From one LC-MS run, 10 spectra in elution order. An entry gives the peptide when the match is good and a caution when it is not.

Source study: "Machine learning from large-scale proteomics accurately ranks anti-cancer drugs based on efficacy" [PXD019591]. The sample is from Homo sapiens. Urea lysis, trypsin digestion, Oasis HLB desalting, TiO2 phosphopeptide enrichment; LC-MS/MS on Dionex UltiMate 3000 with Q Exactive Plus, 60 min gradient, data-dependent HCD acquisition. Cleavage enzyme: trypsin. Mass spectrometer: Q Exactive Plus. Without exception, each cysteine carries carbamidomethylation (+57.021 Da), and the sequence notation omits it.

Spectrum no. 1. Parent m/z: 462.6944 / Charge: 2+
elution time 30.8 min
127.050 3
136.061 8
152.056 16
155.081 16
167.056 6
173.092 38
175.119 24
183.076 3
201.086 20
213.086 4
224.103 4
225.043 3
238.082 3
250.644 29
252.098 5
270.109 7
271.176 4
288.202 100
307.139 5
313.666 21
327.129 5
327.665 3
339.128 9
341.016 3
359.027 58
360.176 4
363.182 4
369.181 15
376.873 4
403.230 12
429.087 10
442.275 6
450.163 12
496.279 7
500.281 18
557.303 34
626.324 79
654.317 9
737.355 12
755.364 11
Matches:
1) AES(ph)GPDLR - 99%
Mass error: -0.8 ppm
Explained intensity: 67%
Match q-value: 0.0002
Marked peaks: 155.081 -> internal-GP, 173.092 -> a2, 175.119 -> y1, 183.076 -> b2-H2O, 201.086 -> b2, 213.086 -> internal-PD, 250.644 -> y4 2+, 270.109 -> b3-H3PO4, 271.176 -> y2-NH3, 288.202 -> y2, 313.666 -> y6-H3PO4 2+, 327.129 -> b4-H3PO4, 403.230 -> y3, 500.281 -> y4, 557.303 -> y5, 626.324 -> y6-H3PO4, 755.364 -> y7-H3PO4

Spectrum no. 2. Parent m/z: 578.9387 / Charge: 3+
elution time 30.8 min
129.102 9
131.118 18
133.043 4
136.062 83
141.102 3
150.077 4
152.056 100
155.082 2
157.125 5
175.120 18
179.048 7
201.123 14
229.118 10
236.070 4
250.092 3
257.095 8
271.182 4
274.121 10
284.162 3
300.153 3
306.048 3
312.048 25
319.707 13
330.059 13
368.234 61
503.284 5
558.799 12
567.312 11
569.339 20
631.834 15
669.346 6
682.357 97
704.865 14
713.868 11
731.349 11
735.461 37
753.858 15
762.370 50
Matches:
1) ICTEQSNS(ph)PPPIRR - 65%
2) ICTEQS(ph)NSPPPIRR - 35%
Marked peaks (top candidate): 133.043 -> Imm-C(cam), 175.120 -> y1, 271.182 -> y4 2+, 274.121 -> b2, 319.707 -> y5 2+, 368.234 -> y6 2+, 503.284 -> y9-H3PO4 2+, 567.312 -> y10-H3PO4 2+, 631.834 -> y11-H3PO4 2+, 682.357 -> y12-H3PO4 2+, 731.349 -> y12 2+, 735.461 -> y6, 762.370 -> y13-H3PO4 2+

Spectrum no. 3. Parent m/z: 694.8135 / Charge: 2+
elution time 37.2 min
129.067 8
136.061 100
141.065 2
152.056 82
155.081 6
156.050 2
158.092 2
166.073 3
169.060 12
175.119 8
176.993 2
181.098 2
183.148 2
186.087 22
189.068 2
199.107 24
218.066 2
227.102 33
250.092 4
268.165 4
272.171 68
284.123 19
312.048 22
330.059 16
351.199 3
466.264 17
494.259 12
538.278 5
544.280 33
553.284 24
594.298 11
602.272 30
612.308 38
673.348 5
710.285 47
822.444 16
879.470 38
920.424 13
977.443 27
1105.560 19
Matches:
1) GQPEGPLPSSS(ph)PR - 85%
2) GQPEGPLPS(ph)SSPR - 5%
3) GQPEGPLPSS(ph)SPR - 5%
Mass error: -0.6 ppm
Explained intensity: 59%
Marked peaks (top candidate): 155.081 -> internal-GP, 158.092 -> a2, 169.060 -> b2-NH3, 175.119 -> y1, 186.087 -> b2, 199.107 -> internal-PE-CO, 227.102 -> internal-PE, 268.165 -> internal-GPL, 272.171 -> y2, 284.123 -> internal-PEG, 494.259 -> internal-PEGPL, 553.284 -> y11-H3PO4 2+, 602.272 -> y11 2+, 612.308 -> y6-H3PO4, 710.285 -> y6, 822.444 -> y8-H3PO4, 879.470 -> y9-H3PO4, 920.424 -> y8, 977.443 -> y9, 1105.560 -> y11-H3PO4

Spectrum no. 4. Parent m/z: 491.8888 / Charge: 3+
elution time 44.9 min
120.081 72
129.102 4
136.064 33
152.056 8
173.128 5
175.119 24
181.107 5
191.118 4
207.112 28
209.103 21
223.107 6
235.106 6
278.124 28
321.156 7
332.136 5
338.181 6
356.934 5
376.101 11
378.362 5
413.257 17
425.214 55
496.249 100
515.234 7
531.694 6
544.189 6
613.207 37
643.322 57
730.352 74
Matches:
1) AHS(ph)PASLSFASYR - 99%
Mass error: -0.3 ppm
Explained intensity: 83%
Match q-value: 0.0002
Marked peaks: 120.081 -> Imm-F, 175.119 -> y1, 181.107 -> a2, 207.112 -> internal-SF-CO, 209.103 -> b2, 235.106 -> internal-SF, 278.124 -> b3-H3PO4, 321.156 -> y2-NH3, 338.181 -> y2, 376.101 -> b3, 425.214 -> y3, 496.249 -> y4, 544.189 -> b5, 613.207 -> b6-H2O, 643.322 -> y5, 730.352 -> y6

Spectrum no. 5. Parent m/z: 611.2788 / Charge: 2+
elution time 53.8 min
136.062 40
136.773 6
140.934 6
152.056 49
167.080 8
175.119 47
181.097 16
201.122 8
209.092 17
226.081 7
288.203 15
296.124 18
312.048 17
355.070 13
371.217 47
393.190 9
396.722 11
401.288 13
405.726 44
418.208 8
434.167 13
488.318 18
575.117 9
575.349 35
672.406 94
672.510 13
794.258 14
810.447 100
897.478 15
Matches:
1) (pyro)-QPSSS(ph)PSSIIR - 95%
Mass error: -0.6 ppm
Explained intensity: 46%
Marked peaks: 175.119 -> y1, 181.097 -> a2, 201.122 -> internal-SI, 209.092 -> b2, 288.203 -> y2, 296.124 -> b3, 371.217 -> y7-H3PO4 2+, 401.288 -> y3, 488.318 -> y4, 575.349 -> y5, 672.406 -> y6

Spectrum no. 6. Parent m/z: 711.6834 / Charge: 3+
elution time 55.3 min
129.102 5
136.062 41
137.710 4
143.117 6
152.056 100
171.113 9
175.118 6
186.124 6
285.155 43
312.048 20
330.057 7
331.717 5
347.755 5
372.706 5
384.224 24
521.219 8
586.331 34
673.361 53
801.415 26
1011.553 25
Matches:
1) GLNVIGASDQS(ph)PLQSPSNLR - 75%
2) GLNVIGAS(ph)DQSPLQSPSNLR - 15%
Marked peaks (top candidate): 143.117 -> a2, 171.113 -> b2, 175.118 -> y1, 285.155 -> b3, 384.224 -> b4, 586.331 -> y5, 673.361 -> y6, 801.415 -> y7, 1011.553 -> y9

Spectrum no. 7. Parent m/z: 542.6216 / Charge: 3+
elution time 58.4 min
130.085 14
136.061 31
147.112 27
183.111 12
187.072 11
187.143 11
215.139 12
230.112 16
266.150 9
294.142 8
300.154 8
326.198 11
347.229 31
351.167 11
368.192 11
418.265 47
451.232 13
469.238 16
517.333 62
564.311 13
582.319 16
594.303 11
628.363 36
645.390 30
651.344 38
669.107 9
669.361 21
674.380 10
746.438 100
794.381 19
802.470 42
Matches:
1) LTGS(ph)QLSITQVASIK - 80%
2) LT(ph)GSQLSITQVASIK - 10%
3) LTGSQLS(ph)ITQVASIK - 5%
Marked peaks (top candidate): 130.085 -> y1-NH3, 147.112 -> y1, 187.143 -> a2, 215.139 -> b2, 230.112 -> internal-TQ, 347.229 -> y3, 418.265 -> y4, 469.238 -> b5-H3PO4, 517.333 -> y5, 582.319 -> b6-H3PO4, 628.363 -> y6-NH3, 645.390 -> y6, 669.361 -> b7-H3PO4, 746.438 -> y7

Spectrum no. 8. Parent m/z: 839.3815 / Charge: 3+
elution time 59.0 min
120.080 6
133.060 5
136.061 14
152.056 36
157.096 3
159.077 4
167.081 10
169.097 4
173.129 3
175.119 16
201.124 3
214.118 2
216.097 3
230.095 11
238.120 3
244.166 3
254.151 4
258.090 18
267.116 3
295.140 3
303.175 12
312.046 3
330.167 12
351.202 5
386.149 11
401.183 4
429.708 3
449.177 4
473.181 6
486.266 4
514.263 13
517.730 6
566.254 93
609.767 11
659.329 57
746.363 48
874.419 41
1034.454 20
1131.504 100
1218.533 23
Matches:
1) LS(ph)PAYSLGSLTGASPCQSPCVQR - 85%
2) something else - 15%
Mass error: -0.4 ppm
Explained intensity: 83%
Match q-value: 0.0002
Marked peaks: 159.077 -> internal-TG, 169.097 -> internal-PA, 173.129 -> internal-SL-CO, 175.119 -> y1, 201.124 -> internal-SL, 216.097 -> internal-QS, 230.095 -> internal-PC-CO, 258.090 -> internal-PC, 303.175 -> y2, 330.167 -> y5 2+, 351.202 -> b4-H3PO4, 386.149 -> internal-PCQ, 449.177 -> b4, 473.181 -> internal-SPCQ, 514.263 -> b5-H3PO4, 517.730 -> y8 2+, 566.254 -> y9 2+, 609.767 -> y10 2+, 659.329 -> y5, 746.363 -> y6, 874.419 -> y7, 1034.454 -> y8, 1131.504 -> y9, 1218.533 -> y10

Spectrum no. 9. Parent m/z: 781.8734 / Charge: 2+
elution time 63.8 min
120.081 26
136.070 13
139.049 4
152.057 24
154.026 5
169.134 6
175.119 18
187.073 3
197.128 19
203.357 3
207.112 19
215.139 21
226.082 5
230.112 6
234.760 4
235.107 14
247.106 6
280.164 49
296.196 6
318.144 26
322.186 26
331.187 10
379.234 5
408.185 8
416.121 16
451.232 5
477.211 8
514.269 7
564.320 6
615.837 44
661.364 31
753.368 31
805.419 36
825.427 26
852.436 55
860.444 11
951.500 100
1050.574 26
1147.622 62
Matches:
1) AYT(ph)PVVVTQWYR - 99%
Mass error: -0.5 ppm
Explained intensity: 59%
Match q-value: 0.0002
Marked peaks: 169.134 -> internal-PV-CO, 175.119 -> y1, 197.128 -> internal-PV, 207.112 -> a2, 230.112 -> internal-TQ, 235.107 -> b2, 296.196 -> internal-PVV, 318.144 -> b3-H3PO4, 416.121 -> b3, 477.211 -> internal-T(ph)PVV, 514.269 -> b5-H3PO4, 615.837 -> y10-H3PO4 2+, 753.368 -> y5, 852.436 -> y6, 951.500 -> y7, 1050.574 -> y8, 1147.622 -> y9

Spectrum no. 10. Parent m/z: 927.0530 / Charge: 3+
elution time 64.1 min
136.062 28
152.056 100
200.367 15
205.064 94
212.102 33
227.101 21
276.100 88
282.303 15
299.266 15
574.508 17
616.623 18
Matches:
1) M(ox)GAPESGLAEYLFDKHTLGDSDNES(ph) - 20%
2) M(ox)GAPESGLAEYLFDKHTLGDS(ph)DNES - 15%
3) M(ox)GAPES(ph)GLAEYLFDKHTLGDSDNES - 10%
4) M(ox)GAPESGLAEYLFDKHT(ph)LGDSDNES - 5%
5) something else - 50%
Marked peaks (top candidate): 205.064 -> b2, 212.102 -> b3-CH4SO, 227.101 -> internal-PE, 276.100 -> b3